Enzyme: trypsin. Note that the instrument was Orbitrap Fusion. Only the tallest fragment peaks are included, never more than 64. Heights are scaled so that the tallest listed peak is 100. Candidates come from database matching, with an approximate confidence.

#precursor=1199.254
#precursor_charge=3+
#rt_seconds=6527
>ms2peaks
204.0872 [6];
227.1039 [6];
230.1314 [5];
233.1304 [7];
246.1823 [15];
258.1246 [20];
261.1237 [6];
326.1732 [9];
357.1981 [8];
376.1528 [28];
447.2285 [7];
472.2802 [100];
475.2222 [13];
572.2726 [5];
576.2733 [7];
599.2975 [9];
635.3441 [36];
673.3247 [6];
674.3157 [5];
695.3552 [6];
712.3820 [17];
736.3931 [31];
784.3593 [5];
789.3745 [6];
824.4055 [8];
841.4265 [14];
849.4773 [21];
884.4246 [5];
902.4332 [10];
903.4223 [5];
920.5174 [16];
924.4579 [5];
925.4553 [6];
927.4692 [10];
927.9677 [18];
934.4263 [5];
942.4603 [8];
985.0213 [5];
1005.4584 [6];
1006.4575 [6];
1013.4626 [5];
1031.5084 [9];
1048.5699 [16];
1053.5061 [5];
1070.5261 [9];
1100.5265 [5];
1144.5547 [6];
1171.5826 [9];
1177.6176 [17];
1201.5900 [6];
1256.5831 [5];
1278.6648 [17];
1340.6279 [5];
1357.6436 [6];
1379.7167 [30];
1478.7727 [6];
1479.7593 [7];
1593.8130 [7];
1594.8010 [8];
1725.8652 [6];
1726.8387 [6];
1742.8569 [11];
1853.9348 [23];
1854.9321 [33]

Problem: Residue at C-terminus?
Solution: It is lysine (K).

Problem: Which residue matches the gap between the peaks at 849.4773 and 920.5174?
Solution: The step is 71.0401; alanine (A) has residue mass 71.0371 and matches it.

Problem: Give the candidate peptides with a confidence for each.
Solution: AWVNQLETQTGEASNLPYDVTTEQALTYPEVK (confident)

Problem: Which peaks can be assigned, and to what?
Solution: y4 at 472.28, y5 at 635.34, y16 iso1 at 1854.93, y6 at 736.39, y12 at 1379.72, int PYD at 376.15, y16 at 1853.93, y7 at 849.48, b2 at 258.12, y16++ iso1 at 927.97, y11 at 1278.66, y10 at 1177.62, b6 at 712.38, y9 at 1048.57, y8 at 920.52, y2 at 246.18, b7 at 841.43, int PYDV at 475.22, b16 at 1742.86, y16++ at 927.47, int PEV at 326.17, b10 at 1171.58, b5 at 599.30, b9 at 1070.53, b7-NH3 at 824.41, b3 at 357.20, int PY-CO at 233.13, y14 at 1593.81, int PYDVT at 576.27, int PE at 227.10, int PY at 261.12, b6-NH3 at 695.36, y13 at 1478.77, b8-NH3 at 925.46, b12 at 1357.64, b9-NH3 at 1053.51, b12-NH3 at 1340.63, b8-H2O at 924.46, a2 at 230.13